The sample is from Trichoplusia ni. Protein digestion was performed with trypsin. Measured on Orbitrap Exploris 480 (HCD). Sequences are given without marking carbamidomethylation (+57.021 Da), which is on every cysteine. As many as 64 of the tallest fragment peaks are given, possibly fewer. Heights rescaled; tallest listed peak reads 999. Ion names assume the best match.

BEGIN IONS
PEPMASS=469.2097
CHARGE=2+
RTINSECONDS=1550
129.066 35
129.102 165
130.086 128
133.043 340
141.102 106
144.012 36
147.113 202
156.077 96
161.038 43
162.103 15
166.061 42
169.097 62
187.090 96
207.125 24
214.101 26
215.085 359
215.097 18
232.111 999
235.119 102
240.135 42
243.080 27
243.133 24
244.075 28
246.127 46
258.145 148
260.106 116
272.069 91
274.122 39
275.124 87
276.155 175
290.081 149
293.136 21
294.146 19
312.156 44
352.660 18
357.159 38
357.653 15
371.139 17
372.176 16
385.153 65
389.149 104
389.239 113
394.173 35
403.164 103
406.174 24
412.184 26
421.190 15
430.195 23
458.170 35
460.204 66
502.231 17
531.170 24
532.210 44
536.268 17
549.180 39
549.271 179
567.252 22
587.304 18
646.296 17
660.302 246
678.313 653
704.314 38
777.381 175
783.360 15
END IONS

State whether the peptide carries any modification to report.
No, nothing to report.

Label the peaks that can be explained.
147.113 (y1 +K), 276.155 (y2 +E), 389.239 (y3 +I), 549.271 (y4 +C), 678.313 (y5 +E), 777.381 (y6 +V), 260.106 (b2 +CV), 389.149 (b3 +E), 549.180 (b4 +C), 129.102 (y1-18), 130.086 (y1-17), 258.145 (y2-18), 660.302 (y5-18), 371.139 (b3-18), 531.170 (b4-18), 133.043 (a1), 232.111 (a2), 460.204 (precursor-18(2+)), 243.133 (int IE), 246.127 (int CI-28), 272.069 (int EC-18), 274.122 (int CI), 290.081 (int EC), 385.153 (int ECI-18), 403.164 (int ECI), 502.231 (int VECI), 532.210 (int ECIE)

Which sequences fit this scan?
CVECIEK, probability 0.99

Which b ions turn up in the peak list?
b2, b3 and b4.

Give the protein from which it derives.
28S ribosomal protein S22, mitochondrial (LOC113491756, A0A7E5V8U9), residues 330 to 336.

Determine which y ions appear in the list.
y1, y2, y3, y4, y5 and y6.

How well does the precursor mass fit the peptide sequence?
Error +0.4 ppm vs. calculated m/z 469.2095.